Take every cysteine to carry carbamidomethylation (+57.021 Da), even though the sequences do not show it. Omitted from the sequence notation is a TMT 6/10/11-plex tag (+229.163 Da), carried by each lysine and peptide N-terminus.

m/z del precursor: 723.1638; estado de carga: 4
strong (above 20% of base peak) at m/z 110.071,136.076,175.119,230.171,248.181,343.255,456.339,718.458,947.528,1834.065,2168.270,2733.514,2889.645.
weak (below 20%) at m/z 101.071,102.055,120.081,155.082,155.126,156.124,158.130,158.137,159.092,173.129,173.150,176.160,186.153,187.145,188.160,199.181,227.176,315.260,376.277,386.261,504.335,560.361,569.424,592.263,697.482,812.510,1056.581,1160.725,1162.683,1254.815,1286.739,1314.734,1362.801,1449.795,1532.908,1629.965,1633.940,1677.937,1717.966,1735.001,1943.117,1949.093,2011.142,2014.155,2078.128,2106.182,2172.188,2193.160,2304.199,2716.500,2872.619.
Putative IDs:
* IILQDEDVTTKIDNDWKR [confident]
Modified residues: only the fixed ones
Elemental formula: C120[13C]12H216N29[15N]3O39
Monoisotopic mass: 2888.6216 Da
Mass error: +1.6 ppm
Share of listed intensity explained: 58%
Cleavages seen: 13 of 17
From protein: Plexin-A1 (PLXNA1, Q9UIW2)
Protein positions: 1566-1583
Taxon: Homo sapiens
Matched peaks: 230.171 [tag ion], 2889.645 [parent], 718.458 [y3], 947.528 [y5], 343.255 [b1], 456.339 [b2], 1834.065 [y11], 175.119 [y1], 569.424 [b3], 315.260 [a1], 1056.581 [b7], 812.510 [b5], 102.055 [Imm-E], 101.071 [Imm-Q], 2078.128 [y13], 1943.117 [b13], 1735.001 [y10], 697.482 [b4], 1949.093 [y12], 1532.908 [y8], 2304.199 [y15-NH3], 2172.188 [b15], 159.092 [Imm-W], 2193.160 [y14], 560.361 [internal TTK], 1717.966 [y10-NH3], 1633.940 [y9]

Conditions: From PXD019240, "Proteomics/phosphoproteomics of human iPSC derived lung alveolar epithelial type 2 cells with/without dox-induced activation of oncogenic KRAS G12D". Source organism: Homo sapiens. Sample details: strain: iPSC line with NKX2-1 GFP and SFTPC tdTomato reporters; material: iPSC-derived alveolar epithelial type 2 cells; genotype: doxycycline-inducible KRAS G12D in AAVS1; extract: whole proteome; tmt mix: doxycycline vs vehicle. Proteolytic enzyme: trypsin. Analysis was carried out on Q Exactive HF-X. Fragments with a clear isotope pattern were recalculated as singly charged ions.